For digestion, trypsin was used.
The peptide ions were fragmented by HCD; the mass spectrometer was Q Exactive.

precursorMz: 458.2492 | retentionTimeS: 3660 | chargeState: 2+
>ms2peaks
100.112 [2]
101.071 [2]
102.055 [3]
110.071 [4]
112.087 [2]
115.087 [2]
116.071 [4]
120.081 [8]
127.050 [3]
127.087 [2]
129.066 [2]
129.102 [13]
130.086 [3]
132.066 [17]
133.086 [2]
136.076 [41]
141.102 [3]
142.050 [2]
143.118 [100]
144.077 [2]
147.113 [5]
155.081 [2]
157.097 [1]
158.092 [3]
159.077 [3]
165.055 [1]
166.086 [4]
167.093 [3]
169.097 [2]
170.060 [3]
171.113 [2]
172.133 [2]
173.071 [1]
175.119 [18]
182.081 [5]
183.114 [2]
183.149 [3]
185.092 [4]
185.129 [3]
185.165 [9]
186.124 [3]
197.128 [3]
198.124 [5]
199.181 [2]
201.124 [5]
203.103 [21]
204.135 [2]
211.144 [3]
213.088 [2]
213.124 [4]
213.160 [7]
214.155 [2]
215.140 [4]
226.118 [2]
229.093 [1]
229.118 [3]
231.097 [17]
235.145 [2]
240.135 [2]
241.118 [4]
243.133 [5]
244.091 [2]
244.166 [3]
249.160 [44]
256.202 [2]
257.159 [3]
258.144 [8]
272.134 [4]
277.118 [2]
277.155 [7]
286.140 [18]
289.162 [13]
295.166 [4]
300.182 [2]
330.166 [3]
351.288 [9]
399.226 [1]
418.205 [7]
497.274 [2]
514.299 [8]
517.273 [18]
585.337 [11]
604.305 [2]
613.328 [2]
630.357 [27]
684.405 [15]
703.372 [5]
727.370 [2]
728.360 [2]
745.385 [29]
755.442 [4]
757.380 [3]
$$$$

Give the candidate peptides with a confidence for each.
[Carbamidomethyl]-IDIVENR
Confidence in the match: very likely

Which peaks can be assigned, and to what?
imm E = 102.055, imm R-17 = 112.087, a1 = 143.118, y1-17 = 158.092, b1 = 171.113, y1 = 175.119, a2 = 258.144, y2-17 = 272.134, b2 = 286.140, y2 = 289.162, b3 = 399.226, y3 = 418.205, y4 = 517.273, y5-17 = 613.328, y5 = 630.357, y6-18 = 727.370, y6-17 = 728.360, y6 = 745.385